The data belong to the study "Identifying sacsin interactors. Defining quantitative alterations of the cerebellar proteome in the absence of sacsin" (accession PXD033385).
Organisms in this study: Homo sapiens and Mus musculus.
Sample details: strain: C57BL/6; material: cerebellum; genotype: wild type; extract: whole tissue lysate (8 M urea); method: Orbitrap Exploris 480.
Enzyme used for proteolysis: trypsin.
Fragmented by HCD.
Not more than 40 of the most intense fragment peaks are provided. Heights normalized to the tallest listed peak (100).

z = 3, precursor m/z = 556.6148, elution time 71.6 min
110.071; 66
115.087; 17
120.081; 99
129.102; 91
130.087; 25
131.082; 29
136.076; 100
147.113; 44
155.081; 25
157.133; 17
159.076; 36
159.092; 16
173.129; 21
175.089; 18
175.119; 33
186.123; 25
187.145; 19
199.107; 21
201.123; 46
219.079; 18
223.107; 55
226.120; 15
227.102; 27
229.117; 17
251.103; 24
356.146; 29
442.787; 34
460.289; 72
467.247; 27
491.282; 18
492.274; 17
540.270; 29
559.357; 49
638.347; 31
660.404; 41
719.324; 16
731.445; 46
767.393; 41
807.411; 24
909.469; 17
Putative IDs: {"YSPEEIAM(+15.99)ATVTALR": "almost certain"}
PTMs: oxidation on M8
Formula: C72H118N18O25S
Error: -0.6 ppm
Matched intensity: 35%
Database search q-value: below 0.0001
From protein: Fructose-bisphosphate aldolase C (Aldoc, P05063)
Position in protein: 244-258
Taxon: Mus musculus
Order not fixed by the main ion series: Y1-S2, P3-I6, A7-M8, T12-L14
Fragment matches: 136.076 immonium Y, 175.119 y1, 223.107 a2, 251.103 b2, 356.146 int PEE, 460.289 y4, 540.270 int PEEIA, 559.357 y5, 660.404 y6, 719.324 b6, 731.445 y7